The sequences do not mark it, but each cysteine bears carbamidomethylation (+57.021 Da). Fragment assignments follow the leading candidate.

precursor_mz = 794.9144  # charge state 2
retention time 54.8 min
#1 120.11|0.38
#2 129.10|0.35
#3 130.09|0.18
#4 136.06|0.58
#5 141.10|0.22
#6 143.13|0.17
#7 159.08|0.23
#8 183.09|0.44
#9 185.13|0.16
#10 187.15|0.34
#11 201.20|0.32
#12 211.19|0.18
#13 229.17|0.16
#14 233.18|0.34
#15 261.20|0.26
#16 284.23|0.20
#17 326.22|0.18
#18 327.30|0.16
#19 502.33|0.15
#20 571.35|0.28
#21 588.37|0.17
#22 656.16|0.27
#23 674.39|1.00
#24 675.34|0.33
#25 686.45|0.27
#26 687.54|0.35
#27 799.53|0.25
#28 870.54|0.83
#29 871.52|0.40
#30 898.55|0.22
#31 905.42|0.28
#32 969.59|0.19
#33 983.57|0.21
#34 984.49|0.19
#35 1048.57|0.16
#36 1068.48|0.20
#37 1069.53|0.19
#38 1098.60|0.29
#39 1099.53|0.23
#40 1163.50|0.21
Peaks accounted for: y6+ at 674.39; y8+ at 870.54; y8+ 13C at 871.52; y1-H2O+ at 129.10; a2+ at 233.18; y6+ 13C at 675.34; b2+ at 261.20; b8-NH3+ at 799.53; b9-NH3+ at 898.55; y9+ at 983.57; b6-H2O+ at 588.37; b5-NH3+ at 502.33
Top hit: FLSNGSIPVPSIDDK
Estimated probability: 90%
Other contenders: none found
PTMs: none
Calculated monoisotopic mass: 1587.8144 Da
Mass error: -0.1 ppm
Share of listed intensity explained: 39%
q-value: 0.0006
Protein: Uncharacterized protein (A0A913XA20)
Protein positions: 313-327
Protein's organism: Exaiptasia diaphana
Measured neutral mass: 1587.814 Da
Order taken from the database: F1-L2, S3-S6, P8-V9, P10-K15

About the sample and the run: The sample material stems from Exaiptasia diaphana. Enzymatic digestion was performed using trypsin. How were the spectra acquired? On Orbitrap Fusion Lumos, using HCD. The fragment scans are low resolution (about ±0.5 m/z).